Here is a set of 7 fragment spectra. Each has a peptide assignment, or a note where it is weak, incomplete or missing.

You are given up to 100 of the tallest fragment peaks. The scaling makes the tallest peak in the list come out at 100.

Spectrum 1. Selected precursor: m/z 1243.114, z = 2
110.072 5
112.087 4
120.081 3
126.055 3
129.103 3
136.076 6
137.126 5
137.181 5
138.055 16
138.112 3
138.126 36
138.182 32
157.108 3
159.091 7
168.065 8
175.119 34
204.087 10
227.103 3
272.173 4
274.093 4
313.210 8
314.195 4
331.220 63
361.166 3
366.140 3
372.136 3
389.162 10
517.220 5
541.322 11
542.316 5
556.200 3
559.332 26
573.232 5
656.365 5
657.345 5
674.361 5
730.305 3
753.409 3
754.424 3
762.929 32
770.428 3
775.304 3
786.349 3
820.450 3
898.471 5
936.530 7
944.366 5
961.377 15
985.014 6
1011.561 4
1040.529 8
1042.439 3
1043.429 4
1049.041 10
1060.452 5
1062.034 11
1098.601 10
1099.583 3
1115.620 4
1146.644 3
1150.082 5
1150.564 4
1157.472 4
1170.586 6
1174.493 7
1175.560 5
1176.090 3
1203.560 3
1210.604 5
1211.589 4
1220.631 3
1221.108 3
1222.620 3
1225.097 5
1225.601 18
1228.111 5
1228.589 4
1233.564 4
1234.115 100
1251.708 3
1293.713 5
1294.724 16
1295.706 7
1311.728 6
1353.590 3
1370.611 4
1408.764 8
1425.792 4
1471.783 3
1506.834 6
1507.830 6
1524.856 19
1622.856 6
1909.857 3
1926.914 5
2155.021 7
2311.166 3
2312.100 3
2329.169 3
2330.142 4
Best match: WW[Oxidation]QSQNDVNPVSLQLDLDRR, leaning; W[Oxidation]WQSQNDVNPVSLQLDLDRR, doubtful
Too few site-determining ions to place the modification firmly.
Fragment matches for the leading candidate: 112.087 = immonium R-NH3, 157.108 = y1-H2O, 159.091 = immonium W, 175.119 = y1, 313.210 = y2-H2O, 314.195 = y2-NH3, 331.220 = y2, 361.166 = a2, 389.162 = b2, 517.220 = b3, 541.322 = y4-H2O, 559.332 = y4, 656.365 = y11(2+), 674.361 = y5, 754.424 = y13-NH3(2+), 762.929 = y13(2+), 770.428 = y6-NH3, 820.450 = y14(2+), 898.471 = y7-NH3, 944.366 = b7-NH3, 961.377 = b7, 985.014 = y17(2+), 1011.561 = y8-NH3, 1040.529 = y18-NH3(2+), 1042.439 = b8-H2O, 1043.429 = b8-NH3, 1049.041 = y18(2+), 1060.452 = b8, 1098.601 = y9-NH3, 1115.620 = y9, 1150.082 = y19(2+), 1157.472 = b9-NH3, 1174.493 = b9, 1234.115 = p-H2O(2+), 1293.713 = y11-H2O, 1294.724 = y11-NH3, 1311.728 = y11, 1353.590 = b11-NH3, 1370.611 = b11, 1408.764 = y12-NH3, 1425.792 = y12, 1506.834 = y13-H2O, 1507.830 = y13-NH3, 1524.856 = y13, 1622.856 = y14-NH3, 1909.857 = b16-NH3, 1926.914 = b16, 2155.021 = b18

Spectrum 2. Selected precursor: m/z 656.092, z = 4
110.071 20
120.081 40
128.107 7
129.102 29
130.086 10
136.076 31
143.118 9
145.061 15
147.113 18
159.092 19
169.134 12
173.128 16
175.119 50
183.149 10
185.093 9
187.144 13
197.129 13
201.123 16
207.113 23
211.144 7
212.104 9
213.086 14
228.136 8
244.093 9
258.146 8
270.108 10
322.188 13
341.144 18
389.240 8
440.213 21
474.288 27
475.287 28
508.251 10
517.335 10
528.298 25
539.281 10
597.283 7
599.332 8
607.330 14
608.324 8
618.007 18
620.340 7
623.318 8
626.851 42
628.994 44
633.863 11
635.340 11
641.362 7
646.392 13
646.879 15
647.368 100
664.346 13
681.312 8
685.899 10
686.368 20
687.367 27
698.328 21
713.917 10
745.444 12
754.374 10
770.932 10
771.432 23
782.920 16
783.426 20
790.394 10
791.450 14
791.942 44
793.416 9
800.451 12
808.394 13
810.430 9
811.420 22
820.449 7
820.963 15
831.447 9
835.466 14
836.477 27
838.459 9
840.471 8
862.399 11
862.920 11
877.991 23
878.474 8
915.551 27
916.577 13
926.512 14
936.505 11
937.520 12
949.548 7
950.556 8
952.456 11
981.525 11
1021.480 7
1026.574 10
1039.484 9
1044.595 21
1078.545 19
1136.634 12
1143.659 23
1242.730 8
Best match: ALHEGVGSGSGSPDGAVVQ[Deamidated]GLVEKLEK, confident
Theoretical neutral mass: 2620.3344 Da | Protein match: Laminin subunit gamma-2 (LAMC2, Q13753)
Fragment matches: 110.071 = immonium H, 129.102 = y1-H2O, 130.086 = y1-NH3, 147.113 = y1, 228.136 = internal-GAV, 244.093 = internal-DGA, 258.146 = y2-H2O, 270.108 = internal-PDG, 322.188 = b3, 341.144 = internal-PDGA, 389.240 = y3, 440.213 = internal-PDGAV, 508.251 = b5, 517.335 = y4, 528.298 = y15(3+), 539.281 = internal-PDGAVV, 607.330 = b6, 664.346 = b7, 681.312 = b16-H2O(2+), 685.899 = y13(2+), 745.444 = y6, 783.426 = y15-NH3(2+), 790.394 = b9-H2O, 791.942 = y15(2+), 808.394 = b9, 835.466 = y16(2+), 915.551 = y8, 952.456 = b11, 1021.480 = b12-H2O, 1026.574 = y9-H2O, 1039.484 = b12, 1044.595 = y9, 1143.659 = y10, 1242.730 = y11

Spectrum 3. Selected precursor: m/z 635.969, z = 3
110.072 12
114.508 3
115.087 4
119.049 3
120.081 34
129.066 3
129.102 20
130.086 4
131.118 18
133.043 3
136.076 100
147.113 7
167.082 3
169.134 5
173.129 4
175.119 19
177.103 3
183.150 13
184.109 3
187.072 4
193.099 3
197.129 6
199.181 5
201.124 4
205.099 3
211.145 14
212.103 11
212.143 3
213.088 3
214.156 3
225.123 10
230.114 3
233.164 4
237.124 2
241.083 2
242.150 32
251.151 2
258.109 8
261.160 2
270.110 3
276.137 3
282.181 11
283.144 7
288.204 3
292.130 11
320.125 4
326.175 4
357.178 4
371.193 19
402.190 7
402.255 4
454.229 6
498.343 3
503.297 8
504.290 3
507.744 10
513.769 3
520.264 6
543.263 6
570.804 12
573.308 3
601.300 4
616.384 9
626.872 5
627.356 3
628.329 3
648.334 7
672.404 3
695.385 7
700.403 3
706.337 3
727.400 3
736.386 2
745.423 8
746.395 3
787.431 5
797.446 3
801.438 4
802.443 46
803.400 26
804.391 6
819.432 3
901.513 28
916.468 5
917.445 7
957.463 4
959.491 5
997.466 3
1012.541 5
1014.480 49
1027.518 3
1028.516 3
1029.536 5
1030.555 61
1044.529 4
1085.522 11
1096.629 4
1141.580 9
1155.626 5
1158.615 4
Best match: AGYFGDPLAPNPADK[Carbamidomethyl]C[Carbamidomethyl]R, leaning
Fragment matches: 120.081 = immonium F, 129.066 = b2, 133.043 = immonium C(cam), 136.076 = immonium Y, 175.119 = y1, 270.110 = internal-GDP, 282.181 = internal-PLA, 292.130 = b3, 320.125 = internal-FGD, 326.175 = internal-DPL, 507.744 = y8(2+), 520.264 = y3, 543.263 = y9(2+), 648.334 = y11(2+), 706.337 = y5, 1014.480 = y8, 1085.522 = y9

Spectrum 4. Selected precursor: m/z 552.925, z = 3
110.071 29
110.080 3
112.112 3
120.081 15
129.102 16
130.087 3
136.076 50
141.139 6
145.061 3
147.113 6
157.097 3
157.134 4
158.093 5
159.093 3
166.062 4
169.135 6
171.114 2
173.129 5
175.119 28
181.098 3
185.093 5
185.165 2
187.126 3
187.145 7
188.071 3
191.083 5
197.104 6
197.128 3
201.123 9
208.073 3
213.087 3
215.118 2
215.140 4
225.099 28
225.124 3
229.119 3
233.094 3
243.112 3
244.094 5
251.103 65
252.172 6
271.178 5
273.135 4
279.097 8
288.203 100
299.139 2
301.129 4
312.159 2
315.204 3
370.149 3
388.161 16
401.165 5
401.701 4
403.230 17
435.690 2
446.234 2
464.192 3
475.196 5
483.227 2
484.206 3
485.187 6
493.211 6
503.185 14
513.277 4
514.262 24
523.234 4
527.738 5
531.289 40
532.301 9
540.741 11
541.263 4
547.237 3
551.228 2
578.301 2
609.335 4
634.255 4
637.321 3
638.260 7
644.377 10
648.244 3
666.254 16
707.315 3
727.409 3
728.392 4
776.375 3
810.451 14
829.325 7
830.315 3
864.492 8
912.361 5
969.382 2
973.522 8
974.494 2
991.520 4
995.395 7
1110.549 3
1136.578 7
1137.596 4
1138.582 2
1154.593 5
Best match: DYSHYYT[Dehydrated]TIQDLR, tentative; DYSHYYTT[Dehydrated]IQDLR, doubtful
Too few site-determining ions to place the modification firmly.
Protein match: Keratin, type I cytoskeletal 19 (KRT19, P08727)
Fragment matches for the leading candidate: 110.071 = immonium H, 136.076 = immonium Y, 157.097 = internal-T[Dehydrated]T-CO, 158.093 = y1-NH3, 175.119 = y1, 185.093 = internal-T[Dehydrated]T, 187.145 = internal-TI-CO, 197.104 = internal-SH-CO, 197.128 = internal-TI-H2O, 201.123 = internal-DL-CO, 215.140 = internal-TI, 225.099 = internal-SH, 229.119 = internal-DL, 244.094 = internal-QD, 251.103 = a2, 271.178 = y2-NH3, 273.135 = internal-HY-CO, 279.097 = b2, 288.203 = y2, 301.129 = internal-HY, 370.149 = internal-YSH-H2O, 388.161 = internal-YSH, 403.230 = y3, 464.192 = internal-HYY, 475.196 = a4, 485.187 = b4-H2O, 503.185 = b4, 513.277 = y4-H2O, 514.262 = y4-NH3, 531.289 = y4, 551.228 = internal-YSHY, 637.321 = y10-H2O(2+), 638.260 = a5, 644.377 = y5, 648.244 = b5-H2O, 666.254 = b5, 727.409 = y6-H2O, 728.392 = y6-NH3, 810.451 = y7-H2O, 829.325 = b6, 912.361 = b7, 973.522 = y8-H2O, 974.494 = y8-NH3, 991.520 = y8, 995.395 = b8-H2O, 1136.578 = y9-H2O, 1154.593 = y9

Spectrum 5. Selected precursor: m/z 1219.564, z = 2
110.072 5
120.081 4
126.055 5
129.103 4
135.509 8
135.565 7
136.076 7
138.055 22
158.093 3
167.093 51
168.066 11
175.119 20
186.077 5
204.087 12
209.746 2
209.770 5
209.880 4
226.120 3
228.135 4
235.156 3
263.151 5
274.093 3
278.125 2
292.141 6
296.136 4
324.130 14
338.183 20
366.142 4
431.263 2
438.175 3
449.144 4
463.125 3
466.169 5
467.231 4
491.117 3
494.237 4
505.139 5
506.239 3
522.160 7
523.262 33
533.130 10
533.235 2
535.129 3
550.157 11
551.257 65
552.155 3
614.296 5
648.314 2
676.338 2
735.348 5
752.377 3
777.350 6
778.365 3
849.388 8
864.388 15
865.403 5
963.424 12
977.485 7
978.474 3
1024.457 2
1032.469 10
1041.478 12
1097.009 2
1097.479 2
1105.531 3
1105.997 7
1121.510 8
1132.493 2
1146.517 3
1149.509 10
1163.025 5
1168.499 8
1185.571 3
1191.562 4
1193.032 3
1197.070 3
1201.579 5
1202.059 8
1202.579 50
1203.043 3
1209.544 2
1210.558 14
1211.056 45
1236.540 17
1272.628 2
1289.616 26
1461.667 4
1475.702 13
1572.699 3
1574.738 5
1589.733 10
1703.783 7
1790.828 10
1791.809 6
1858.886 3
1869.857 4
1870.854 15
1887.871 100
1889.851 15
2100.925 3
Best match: LNEH[Carbamidomethyl]PSNNWSPQLSYFEYR, leaning
Fragment matches: 110.072 = immonium H, 120.081 = immonium F, 136.076 = immonium Y, 158.093 = y1-NH3, 175.119 = y1, 226.120 = internal-PQ, 228.135 = b2, 292.141 = internal-H[Carbamidomethyl]P, 296.136 = internal-EH[Carbamidomethyl]-CO, 324.130 = internal-EH[Carbamidomethyl], 338.183 = y2, 438.175 = internal-NEH[Carbamidomethyl], 467.231 = y3, 523.262 = a4, 551.257 = b4, 614.296 = y4, 648.314 = b5, 735.348 = b6, 777.350 = y5, 849.388 = b7, 864.388 = y6, 963.424 = b8, 977.485 = y7, 1032.469 = y16-H2O(2+), 1041.478 = y16(2+), 1097.009 = y17-H2O(2+), 1097.479 = y17-NH3(2+), 1105.531 = y8, 1105.997 = y17(2+), 1121.510 = a9, 1132.493 = b18(2+), 1149.509 = b9, 1163.025 = y18(2+), 1185.571 = y9-NH3, 1202.579 = y9, 1210.558 = p-H2O(2+), 1211.056 = p-NH3(2+), 1236.540 = b10, 1289.616 = y10, 1461.667 = b12, 1475.702 = y11, 1572.699 = y12-NH3, 1574.738 = b13, 1589.733 = y12, 1703.783 = y13, 1790.828 = y14, 1869.857 = y15-H2O, 1870.854 = y15-NH3, 1887.871 = y15, 2100.925 = b17

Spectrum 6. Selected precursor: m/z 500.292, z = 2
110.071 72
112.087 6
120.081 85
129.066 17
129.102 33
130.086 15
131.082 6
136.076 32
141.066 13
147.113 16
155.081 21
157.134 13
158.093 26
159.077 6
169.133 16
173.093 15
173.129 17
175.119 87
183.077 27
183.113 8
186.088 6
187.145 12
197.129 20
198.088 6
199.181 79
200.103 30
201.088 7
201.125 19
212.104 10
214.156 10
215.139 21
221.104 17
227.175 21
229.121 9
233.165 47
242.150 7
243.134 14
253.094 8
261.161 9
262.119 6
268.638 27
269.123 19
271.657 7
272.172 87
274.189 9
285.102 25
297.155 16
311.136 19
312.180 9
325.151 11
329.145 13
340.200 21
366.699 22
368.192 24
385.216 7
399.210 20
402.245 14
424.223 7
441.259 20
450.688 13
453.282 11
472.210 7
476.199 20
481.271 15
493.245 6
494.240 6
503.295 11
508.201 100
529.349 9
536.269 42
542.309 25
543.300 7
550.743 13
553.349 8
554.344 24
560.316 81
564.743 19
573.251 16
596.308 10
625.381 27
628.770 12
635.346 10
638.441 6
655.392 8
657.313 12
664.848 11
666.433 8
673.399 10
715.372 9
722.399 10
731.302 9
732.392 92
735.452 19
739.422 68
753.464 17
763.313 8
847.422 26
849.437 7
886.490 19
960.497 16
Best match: LFNAIIH[Oxidation]R, tentative
Fragment matches: 110.071 = immonium H, 112.087 = immonium R-NH3, 120.081 = immonium F, 158.093 = y1-NH3, 175.119 = y1, 233.165 = a2, 261.161 = b2, 441.259 = y3, 554.344 = y4, 625.381 = y5, 655.392 = b6-NH3, 722.399 = y6-NH3, 739.422 = y6, 886.490 = y7

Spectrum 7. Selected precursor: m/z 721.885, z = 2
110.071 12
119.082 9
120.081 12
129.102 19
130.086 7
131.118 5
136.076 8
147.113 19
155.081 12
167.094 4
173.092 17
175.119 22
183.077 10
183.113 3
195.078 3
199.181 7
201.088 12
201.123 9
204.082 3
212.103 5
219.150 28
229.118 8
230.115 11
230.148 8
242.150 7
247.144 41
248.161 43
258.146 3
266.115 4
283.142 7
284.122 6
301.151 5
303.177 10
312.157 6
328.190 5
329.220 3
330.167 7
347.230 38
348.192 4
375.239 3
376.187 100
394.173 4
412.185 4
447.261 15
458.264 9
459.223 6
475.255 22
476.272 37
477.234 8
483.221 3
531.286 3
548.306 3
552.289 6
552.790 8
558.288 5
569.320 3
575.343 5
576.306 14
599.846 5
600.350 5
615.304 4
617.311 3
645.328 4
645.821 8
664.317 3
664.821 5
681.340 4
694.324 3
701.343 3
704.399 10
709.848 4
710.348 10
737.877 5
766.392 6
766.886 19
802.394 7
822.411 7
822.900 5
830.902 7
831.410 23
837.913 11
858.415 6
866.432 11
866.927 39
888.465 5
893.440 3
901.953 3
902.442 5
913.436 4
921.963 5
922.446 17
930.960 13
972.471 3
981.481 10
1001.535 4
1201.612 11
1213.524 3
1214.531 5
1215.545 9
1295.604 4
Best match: none found

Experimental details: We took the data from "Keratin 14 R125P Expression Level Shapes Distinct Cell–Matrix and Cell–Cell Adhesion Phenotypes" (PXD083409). Organism(s): Homo sapiens. Experimental condition: material: integrin adhesion complexes from keratinocytes; time: 72 h culture; extract: DTBP-crosslinked integrin adhesion complex isolation, in-gel trypsin digestion. Cleaved with trypsin. Data acquired on Q Exactive HF.